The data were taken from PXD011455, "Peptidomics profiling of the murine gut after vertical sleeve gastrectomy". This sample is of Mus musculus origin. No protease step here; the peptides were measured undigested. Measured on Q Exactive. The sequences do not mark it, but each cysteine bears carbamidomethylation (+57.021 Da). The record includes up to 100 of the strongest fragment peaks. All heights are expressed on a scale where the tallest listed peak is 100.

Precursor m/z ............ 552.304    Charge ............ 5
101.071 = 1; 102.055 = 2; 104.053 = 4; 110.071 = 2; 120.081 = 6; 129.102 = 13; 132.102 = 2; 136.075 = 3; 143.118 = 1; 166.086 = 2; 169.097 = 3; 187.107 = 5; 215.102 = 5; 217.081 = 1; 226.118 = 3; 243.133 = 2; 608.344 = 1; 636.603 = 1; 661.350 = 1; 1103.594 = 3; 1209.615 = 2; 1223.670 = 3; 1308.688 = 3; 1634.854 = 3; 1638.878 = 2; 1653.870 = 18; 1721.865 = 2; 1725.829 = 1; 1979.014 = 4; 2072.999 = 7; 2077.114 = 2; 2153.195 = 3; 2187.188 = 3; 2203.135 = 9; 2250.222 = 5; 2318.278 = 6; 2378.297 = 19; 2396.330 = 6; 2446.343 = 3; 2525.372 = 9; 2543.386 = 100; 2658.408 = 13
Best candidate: VDPQIQKVKSQEREQIKSLNDKF (prob. 90%)
Chemical formula: C120H201N35O39
Matched intensity: 59%
Bonds covered: 8 of 22
Source protein: Keratin, type II cytoskeletal 1 (Krt1, P04104)
Protein positions: 177-199
Organism: Mus musculus
Measured neutral mass: 2756.484 Da
Residues the ladder does not order: I5-Q6, K7-K9, Q11-K22
Assignments:
| m/z | ion |
|---|---|
| 101.071 | Imm-Q |
| 102.055 | Imm-E |
| 120.081 | Imm-F |
| 166.086 | y1 |
| 187.107 | a2 |
| 215.102 | b2 |
| 226.118 | int. PQ |
| 1223.670 | y20 2+ |
| 1634.854 | y13 |
| 1721.865 | y14 |
| 2077.114 | y17 |
| 2187.188 | y18-H2O |
| 2318.278 | y19 |
| 2446.343 | y20 |
| 2525.372 | y21-H2O |
| 2543.386 | y21 |
| 2658.408 | y22 |